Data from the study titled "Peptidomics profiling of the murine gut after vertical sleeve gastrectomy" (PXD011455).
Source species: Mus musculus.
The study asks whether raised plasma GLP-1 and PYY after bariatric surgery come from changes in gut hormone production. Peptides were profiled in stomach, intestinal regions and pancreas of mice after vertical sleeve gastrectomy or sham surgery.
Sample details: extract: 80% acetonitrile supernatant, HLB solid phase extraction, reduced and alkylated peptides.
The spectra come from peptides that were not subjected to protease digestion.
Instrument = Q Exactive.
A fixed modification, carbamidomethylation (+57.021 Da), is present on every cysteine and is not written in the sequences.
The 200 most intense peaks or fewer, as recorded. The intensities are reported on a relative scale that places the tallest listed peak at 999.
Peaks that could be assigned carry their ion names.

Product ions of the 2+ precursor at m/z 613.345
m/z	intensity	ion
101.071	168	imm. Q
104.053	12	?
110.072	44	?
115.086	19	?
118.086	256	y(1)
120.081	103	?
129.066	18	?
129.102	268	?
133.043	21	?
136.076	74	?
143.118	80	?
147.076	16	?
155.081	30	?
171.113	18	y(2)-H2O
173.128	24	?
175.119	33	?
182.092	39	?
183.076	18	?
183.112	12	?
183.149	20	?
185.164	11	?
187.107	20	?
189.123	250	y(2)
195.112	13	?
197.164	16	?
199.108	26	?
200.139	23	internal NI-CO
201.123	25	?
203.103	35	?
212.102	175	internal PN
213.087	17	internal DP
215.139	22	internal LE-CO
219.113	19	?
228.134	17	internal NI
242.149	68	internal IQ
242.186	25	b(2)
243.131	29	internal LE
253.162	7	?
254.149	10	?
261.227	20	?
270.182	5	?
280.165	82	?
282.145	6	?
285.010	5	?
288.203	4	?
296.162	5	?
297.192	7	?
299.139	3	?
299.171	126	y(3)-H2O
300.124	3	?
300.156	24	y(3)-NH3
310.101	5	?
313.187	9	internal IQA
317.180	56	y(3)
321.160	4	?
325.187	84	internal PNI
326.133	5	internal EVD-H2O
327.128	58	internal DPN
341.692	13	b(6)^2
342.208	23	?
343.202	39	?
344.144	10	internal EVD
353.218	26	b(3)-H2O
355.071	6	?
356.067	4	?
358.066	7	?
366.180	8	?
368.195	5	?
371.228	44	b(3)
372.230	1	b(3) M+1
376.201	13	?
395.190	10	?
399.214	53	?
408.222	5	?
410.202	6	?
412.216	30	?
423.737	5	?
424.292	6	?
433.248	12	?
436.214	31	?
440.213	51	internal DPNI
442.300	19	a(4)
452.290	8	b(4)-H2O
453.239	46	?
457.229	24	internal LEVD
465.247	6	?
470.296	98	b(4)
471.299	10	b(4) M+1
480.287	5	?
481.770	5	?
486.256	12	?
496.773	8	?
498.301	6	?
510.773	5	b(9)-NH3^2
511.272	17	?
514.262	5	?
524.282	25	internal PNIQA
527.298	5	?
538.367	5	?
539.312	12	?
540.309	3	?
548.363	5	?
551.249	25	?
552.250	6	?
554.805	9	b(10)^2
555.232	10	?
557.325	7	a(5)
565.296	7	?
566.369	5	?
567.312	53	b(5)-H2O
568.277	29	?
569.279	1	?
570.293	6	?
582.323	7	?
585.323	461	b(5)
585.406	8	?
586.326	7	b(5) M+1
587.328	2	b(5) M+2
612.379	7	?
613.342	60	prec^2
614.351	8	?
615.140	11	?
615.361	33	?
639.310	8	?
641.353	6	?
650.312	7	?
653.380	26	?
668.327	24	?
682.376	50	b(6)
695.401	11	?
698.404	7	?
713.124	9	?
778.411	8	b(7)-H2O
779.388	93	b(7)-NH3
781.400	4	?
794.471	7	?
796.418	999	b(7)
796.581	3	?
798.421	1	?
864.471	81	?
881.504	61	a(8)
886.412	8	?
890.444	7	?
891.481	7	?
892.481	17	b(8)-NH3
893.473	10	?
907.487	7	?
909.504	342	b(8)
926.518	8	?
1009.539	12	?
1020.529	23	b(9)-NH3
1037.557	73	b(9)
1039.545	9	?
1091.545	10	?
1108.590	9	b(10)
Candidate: KLEVDPNIQAV
P(correct): 0.99
PTMs: none
Theoretical neutral mass: 1224.6714 Da
Intensity explained: 67%
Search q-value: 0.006
Taxon: Mus musculus